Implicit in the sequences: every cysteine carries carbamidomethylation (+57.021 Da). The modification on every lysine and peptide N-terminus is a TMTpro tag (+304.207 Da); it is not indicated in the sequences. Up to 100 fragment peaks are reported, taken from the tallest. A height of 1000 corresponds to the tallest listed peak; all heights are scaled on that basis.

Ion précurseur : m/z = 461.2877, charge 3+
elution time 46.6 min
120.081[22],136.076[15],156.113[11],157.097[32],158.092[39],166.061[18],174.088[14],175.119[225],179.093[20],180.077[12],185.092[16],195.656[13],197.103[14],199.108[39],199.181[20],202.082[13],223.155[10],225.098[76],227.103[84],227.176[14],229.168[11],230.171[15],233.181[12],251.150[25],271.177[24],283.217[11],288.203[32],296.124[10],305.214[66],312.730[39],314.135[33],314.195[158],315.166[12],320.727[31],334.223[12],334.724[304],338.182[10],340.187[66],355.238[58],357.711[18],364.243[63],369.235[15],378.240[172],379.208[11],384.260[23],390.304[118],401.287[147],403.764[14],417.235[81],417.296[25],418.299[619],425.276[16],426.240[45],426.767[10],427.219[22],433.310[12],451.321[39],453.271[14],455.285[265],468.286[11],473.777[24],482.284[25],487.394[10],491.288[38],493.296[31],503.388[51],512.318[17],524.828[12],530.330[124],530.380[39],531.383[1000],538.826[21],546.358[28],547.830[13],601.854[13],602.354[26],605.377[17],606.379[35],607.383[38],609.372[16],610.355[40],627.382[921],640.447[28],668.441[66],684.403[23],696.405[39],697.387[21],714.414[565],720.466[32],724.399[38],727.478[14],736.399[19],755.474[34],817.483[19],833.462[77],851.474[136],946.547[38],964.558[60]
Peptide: IIHSPELIR - secure
Mods: only the fixed ones | Molecular formula: C57[13C]7H109N15[15N]2O16 | Theoretical neutral mass: 1380.8414 Da | Precursor mass error: -0.1 ppm | Bond coverage: 8 of 8 | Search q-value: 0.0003 | Neutral mass: 1380.841 Da | Specificity: one end was not made by the enzyme | Order not fixed by the main ion series: none
Assignments:
* 531.383 = b2
* 627.382 = y5
* 418.299 = b1
* 714.414 = y6
* 334.724 = b3++
* 455.285 = precursor-H2O+++
* 175.119 = y1
* 378.240 = b4++
* 314.195 = y5++
* 401.287 = y3
* 851.474 = y7
* 530.330 = y4
* 390.304 = a1
* 227.103 = int PE
* 417.235 = y7-H2O++
* 833.462 = y7-H2O
* 225.098 = int HS
* 340.187 = int PEL
* 305.214 = intact tag
* 668.441 = b3
* 964.558 = y8
* 503.388 = a2
* 426.240 = y7++
* 610.355 = y5-NH3
* 199.108 = int PE-CO
* 158.092 = y1-NH3
* 696.405 = y6-H2O
* 946.547 = y8-H2O
* 491.288 = b6++
* 755.474 = b4
* 314.135 = int SPE
* 157.097 = int SP-CO
* 288.203 = y2
* 640.447 = a3
* 251.150 = int IH
* 482.284 = b6-H2O++
* 473.777 = y8-H2O++
* 271.177 = y2-NH3
* 384.260 = y3-NH3
* 427.219 = int SPEL
* 538.826 = b7-H2O++
* 697.387 = y6-NH3
* 199.181 = int LI-CO
* 357.711 = y6++
* 512.318 = y4-H2O
* 185.092 = int SP
* 609.372 = y5-H2O
* 369.235 = b4-H2O++
* 227.176 = int LI
* 727.478 = a4
* 197.103 = int HS-CO
* 453.271 = int PELI
* 547.830 = b7++
* 338.182 = int IHS
* 426.767 = b5++
* 223.155 = int IH-CO
* 296.124 = int SPE-H2O

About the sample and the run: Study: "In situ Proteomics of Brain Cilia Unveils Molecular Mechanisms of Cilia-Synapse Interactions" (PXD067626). This one is from Mus musculus. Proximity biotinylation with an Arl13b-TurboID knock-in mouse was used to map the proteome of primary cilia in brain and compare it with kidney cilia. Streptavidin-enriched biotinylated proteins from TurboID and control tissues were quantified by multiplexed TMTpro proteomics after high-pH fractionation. Conditions of this sample: extract: streptavidin-enriched biotinylated proteins; fraction: fraction 7. The protease used was trypsin. Fragmented by HCD.